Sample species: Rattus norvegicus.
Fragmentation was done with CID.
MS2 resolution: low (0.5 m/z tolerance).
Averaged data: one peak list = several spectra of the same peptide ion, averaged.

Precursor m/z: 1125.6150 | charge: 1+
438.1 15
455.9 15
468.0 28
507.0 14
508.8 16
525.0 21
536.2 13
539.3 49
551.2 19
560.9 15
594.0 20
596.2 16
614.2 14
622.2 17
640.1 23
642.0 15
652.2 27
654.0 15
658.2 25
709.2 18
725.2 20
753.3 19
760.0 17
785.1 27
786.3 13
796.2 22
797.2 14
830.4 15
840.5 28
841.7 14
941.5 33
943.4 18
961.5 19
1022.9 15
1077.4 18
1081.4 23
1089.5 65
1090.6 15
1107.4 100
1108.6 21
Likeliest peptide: AITSTLASSFK, 99%
Bonds covered: 5 of 10
Organism: Rattus norvegicus
Residues the ladder does not order: A1-I2, T3-S4, S8-K11
Fragment ions: 468.0: y4; 539.3: y5; 652.2: y6; 753.3: y7; 941.5: y9; 658.2: b7; 961.5: b10-H2O; 1107.4: precursor-H2O